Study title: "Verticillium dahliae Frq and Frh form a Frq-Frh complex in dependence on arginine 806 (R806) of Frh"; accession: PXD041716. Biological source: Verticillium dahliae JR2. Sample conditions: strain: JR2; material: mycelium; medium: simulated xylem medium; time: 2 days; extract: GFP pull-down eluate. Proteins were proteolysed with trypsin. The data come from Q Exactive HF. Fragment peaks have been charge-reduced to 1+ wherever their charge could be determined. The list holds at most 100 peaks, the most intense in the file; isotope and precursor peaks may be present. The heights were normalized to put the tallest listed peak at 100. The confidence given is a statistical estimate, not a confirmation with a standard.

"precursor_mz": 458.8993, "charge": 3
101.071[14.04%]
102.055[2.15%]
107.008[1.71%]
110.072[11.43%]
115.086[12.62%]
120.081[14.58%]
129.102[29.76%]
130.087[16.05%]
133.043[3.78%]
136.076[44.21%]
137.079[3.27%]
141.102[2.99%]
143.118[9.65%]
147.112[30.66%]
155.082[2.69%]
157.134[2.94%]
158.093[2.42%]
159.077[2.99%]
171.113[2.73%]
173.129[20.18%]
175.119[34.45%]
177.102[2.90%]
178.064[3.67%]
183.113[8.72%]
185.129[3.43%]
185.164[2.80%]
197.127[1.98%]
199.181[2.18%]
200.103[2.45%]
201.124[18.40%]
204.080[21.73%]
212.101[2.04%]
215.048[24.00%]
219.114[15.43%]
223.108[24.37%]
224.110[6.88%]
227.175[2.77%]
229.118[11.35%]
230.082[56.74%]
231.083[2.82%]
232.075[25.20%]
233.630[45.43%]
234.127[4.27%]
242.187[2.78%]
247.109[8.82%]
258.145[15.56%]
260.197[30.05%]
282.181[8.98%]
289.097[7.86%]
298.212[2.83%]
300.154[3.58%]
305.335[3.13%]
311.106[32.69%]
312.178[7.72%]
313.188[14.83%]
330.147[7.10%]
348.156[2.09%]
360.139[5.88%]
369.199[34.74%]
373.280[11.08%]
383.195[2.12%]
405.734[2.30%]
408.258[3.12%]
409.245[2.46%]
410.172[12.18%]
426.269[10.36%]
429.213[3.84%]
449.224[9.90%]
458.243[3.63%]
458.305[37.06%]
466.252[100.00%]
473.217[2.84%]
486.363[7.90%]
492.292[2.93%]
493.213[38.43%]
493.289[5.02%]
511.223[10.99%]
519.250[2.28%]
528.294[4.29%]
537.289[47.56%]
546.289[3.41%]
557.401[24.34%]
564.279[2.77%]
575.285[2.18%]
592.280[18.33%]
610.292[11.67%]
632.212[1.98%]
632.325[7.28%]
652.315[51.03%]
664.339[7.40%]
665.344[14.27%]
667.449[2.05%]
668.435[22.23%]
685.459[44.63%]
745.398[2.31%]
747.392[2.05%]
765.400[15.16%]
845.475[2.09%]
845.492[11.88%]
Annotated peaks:
  110.072 imm. H
  136.076 imm. Y
  137.079 imm. Y isotope
  155.082 internal PG
  158.093 y1-NH3+
  173.129 internal VT-CO
  175.119 y1+
  183.113 internal VT-H2O
  201.124 internal VT
  229.118 internal ID
  233.630 y4++
  247.109 b2-CH4SO+
  300.154 internal IDA
  311.106 b2+
  312.178 y2+
  330.147 internal M[Oxidation]VT-H2O
  348.156 internal M[Oxidation]VT
  369.199 y3+
  410.172 b3+
  449.224 y4-NH3+
  466.252 y4+
  493.213 b4-H2O+
  511.223 b4+
  537.289 y5+
  546.289 b5-CH4SO+
  592.280 b5-H2O+
  610.292 b5+
  652.315 y6+
  747.392 y7-H2O+
  765.400 y7+
Leading candidate: YM[Oxidation]VTVIDAPGHR
How sure: 0.99
PTMs: oxidation on M2
Elemental formula: C60H95N17O18S
Mass error: -0.1 ppm
Observed mass: 1373.676 Da